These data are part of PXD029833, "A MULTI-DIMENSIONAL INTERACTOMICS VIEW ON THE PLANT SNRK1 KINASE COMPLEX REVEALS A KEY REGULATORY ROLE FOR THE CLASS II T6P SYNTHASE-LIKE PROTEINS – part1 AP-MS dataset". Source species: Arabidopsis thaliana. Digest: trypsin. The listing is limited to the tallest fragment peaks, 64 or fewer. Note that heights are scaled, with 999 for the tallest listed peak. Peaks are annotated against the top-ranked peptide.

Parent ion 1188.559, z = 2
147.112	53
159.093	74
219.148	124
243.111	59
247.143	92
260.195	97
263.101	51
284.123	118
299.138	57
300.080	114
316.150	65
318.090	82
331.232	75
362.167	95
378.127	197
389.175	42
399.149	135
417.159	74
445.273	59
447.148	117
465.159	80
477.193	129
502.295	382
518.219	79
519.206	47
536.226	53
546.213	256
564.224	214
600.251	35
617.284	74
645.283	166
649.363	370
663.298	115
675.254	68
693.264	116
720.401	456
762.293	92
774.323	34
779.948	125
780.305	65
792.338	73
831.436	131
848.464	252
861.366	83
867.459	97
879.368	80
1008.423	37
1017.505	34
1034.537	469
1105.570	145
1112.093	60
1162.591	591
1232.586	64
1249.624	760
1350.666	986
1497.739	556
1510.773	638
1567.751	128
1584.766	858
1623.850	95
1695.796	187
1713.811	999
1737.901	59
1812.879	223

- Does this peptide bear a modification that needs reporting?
  None to report.

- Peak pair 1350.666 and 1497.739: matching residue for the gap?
  It works out to 147.073, which fits phenylalanine (F) (residue mass 147.068).

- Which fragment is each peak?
  y1 +K 147.112
y2 +L 260.195
y3 +A 331.232
y4 +N 445.273
y5 +G 502.295
y6 +F 649.363
y7 +A 720.401
y8 +Q 848.464
y9 +W 1034.537
y10 +A 1105.570
y11 +G 1162.591
y12 +S 1249.624
y13 +T 1350.666
y14 +F 1497.739
y15 +S 1584.766
y16 +E 1713.811
y17 +V 1812.879
b2 +VF 247.143
b3 +D 362.167
b4 +D 477.193
b5 +S 564.224
b6 +V 663.298
b7 +E 792.338
b8 +S 879.368
y8-NH3 831.436
y9-NH3 1017.505
y12-NH3 1232.586
y15-NH3 1567.751
y16-H2O 1695.796
b5-H2O 546.213
b6-H2O 645.283
b7-H2O 774.323
b8-H2O 861.366
b9-H2O 1008.423
a2 219.148
int. FD 263.101
int. DDS-H2O 300.080
int. SVE 316.150
int. DDS 318.090
int. FDD 378.127
int. DDSV 417.159
int. FDDS 465.159
immonium W 159.093

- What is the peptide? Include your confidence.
  VFDDSVESFTSGAWQAFGNALK
Assignment confidence: very strong

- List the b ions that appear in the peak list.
  b2, b3, b4, b5, b6, b7 and b8.